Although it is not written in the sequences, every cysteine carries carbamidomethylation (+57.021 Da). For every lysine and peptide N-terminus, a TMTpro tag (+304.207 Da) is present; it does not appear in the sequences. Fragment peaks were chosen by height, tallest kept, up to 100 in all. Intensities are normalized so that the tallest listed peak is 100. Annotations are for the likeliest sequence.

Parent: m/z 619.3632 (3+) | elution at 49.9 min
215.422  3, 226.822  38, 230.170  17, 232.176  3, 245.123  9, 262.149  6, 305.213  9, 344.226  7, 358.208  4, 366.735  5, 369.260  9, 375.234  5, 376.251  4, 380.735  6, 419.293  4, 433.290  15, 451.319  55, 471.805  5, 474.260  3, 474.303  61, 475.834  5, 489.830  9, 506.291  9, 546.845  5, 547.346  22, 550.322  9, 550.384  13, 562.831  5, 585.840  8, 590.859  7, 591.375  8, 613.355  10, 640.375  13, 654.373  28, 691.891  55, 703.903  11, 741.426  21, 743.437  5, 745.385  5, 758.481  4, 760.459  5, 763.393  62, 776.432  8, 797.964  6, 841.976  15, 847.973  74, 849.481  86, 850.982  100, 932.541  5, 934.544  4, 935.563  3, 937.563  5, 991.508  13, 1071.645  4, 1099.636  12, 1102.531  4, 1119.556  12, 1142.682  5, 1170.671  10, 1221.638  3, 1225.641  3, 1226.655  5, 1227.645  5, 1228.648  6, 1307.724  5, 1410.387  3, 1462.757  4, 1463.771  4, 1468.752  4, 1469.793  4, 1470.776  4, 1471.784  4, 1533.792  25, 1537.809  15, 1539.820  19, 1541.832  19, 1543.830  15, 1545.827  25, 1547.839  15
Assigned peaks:
m/z 245.123: y2-17
m/z 262.149: y2
m/z 305.213: whole tag
m/z 358.208: y3-17
m/z 369.260: b1(2+)
m/z 375.234: y3
m/z 433.290: b2(2+)
m/z 474.303: y4
m/z 489.830: b3(2+)
m/z 547.346: b4(2+)
m/z 590.859: b5(2+)
m/z 613.355: precursor-18(3+)
m/z 691.891: b7(2+)
m/z 741.426: b8(2+)
m/z 745.385: y7-18
m/z 763.393: y7
m/z 797.964: b9(2+)
m/z 991.508: y9
m/z 1102.531: y10-17
m/z 1119.556: y10
Potential peptides:
1. KQIDSSDVLSR [near certain, 99%]
Modified residues: only the fixed ones
Calculated mass: 1855.0660 Da
Mass error: +0.9 ppm
Bonds covered: 8 of 10
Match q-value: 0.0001
Species: Bdellovibrio bacteriovorus
Observed mass: 1855.068 Da
Order not fixed by the main ion series: S6-D7, S10-R11
Likely also present: GRLEPIEAHVK (3+), giving y1 451.319, y2 550.384, y4 758.481, b4 760.459, b7 1099.636, b8 1170.671

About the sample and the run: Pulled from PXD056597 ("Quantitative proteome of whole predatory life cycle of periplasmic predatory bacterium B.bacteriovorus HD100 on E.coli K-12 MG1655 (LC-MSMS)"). The sample was taken from Bdellovibrio bacteriovorus HD100. Cell pellets boiled in SDS/DTT, SP3 cleanup, trypsin digestion, TMTpro 18-plex labelling with pooled reference, high-pH reversed-phase prefractionation into 9 pools, nano-LC C18 DDA on Orbitrap with HCD. Recorded for this sample: strain: HD100 and K-12 MG1655; material: cell pellet; genotype: wild type; medium: Ca/HEPES buffer. Protease used: trypsin. Recorded on Orbitrap Fusion Lumos.